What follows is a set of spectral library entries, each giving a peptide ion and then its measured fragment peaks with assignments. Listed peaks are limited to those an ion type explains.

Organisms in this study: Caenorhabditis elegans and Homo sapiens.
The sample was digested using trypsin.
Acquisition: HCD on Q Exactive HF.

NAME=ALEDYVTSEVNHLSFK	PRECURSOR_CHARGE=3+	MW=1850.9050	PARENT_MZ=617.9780
mz RelativeIntensity Annotation
129.10 118 y1-H2O
130.09 106 y1-NH3
136.08 596 Imm-Y
147.11 178 y1
157.13 999 a2
173.13 87 internal-VT-CO
185.13 316 b2
201.12 102 internal-VT
215.14 148 internal-LE-CO
217.08 83 internal-SE
235.14 151 internal-YV-CO
243.13 84 internal-LE
245.08 288 internal-ED
251.10 214 internal-DY-CO
263.14 278 internal-YV
279.10 171 internal-DY
294.18 88 y2
381.21 104 y3
408.14 179 internal-EDY
530.77 102 y9²⁺
581.30 113 y10²⁺
631.36 102 y5
844.47 101 y7
973.51 81 y8
1060.54 182 y9
1161.59 319 y10
Assignment confidence: very strong, 99%

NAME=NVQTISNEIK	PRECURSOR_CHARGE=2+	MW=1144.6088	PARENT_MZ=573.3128
mz RelativeIntensity Annotation
84.04 61 Imm-E-H2O
86.10 146 Imm-L/I
101.07 119 Imm-Q
129.10 63 y1-H2O
130.09 39 y1-NH3
147.11 90 y1
186.12 999 a2
202.08 35 internal-SN
212.10 49 internal-QT-H2O
214.12 187 b2
230.11 44 internal-QT
244.09 33 internal-NE
260.20 94 y2
331.13 104 internal-SNE
342.18 46 b3
444.21 71 internal-ISNE
457.75 62 y8-H2O²⁺
503.28 34 y4
590.32 165 y5
703.41 81 y6
804.45 157 y7
914.48 41 y8-H2O
915.47 121 y8-NH3
932.50 106 y8
Assignment confidence: very strong, 99%

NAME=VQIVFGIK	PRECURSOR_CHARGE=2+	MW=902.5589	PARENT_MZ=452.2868
mz RelativeIntensity Annotation
72.08 988 Imm-V
84.05 71 Imm-Q-NH3
84.08 273 Imm-K-NH3
86.10 916 Imm-L/I
101.07 61 Imm-Q
120.08 318 Imm-F
129.10 999 y1-H2O
130.09 151 y1-NH3
147.11 308 y1
185.16 57 internal-IV-CO
211.11 115 b2-NH3
213.16 64 internal-IV
228.13 230 b2
242.19 261 y2-H2O
260.20 62 y2
317.22 78 y3
417.25 80 internal-IVFG
464.29 163 y4
563.36 81 y5
676.44 157 y6
787.48 81 y7-NH3
Assignment confidence: very strong, 99%